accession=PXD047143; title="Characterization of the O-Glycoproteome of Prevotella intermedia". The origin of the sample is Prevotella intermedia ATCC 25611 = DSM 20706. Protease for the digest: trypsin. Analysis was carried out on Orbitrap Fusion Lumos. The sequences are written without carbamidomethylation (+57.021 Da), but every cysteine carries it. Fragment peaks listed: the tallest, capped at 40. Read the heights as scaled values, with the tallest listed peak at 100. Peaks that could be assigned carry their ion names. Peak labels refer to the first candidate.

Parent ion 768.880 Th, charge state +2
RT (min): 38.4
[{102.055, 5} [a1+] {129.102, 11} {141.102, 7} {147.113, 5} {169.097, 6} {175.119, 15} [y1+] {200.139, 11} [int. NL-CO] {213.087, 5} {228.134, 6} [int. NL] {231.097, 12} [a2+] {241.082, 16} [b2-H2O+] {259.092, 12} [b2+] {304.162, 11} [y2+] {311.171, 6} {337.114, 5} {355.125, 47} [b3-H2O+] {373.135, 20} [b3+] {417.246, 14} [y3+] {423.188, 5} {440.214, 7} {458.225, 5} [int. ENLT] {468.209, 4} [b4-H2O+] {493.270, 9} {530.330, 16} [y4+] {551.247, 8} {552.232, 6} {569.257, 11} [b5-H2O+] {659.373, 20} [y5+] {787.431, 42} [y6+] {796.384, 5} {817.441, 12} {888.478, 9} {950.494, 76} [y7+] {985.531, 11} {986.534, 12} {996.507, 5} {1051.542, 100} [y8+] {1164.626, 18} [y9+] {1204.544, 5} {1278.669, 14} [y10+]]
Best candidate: EENLTYQEIIER, probability 99%
Modifications: none; Theoretical neutral mass: 1535.7468 Da; Backbone bonds with an ion: 10 of 11; Residues the ladder does not order: none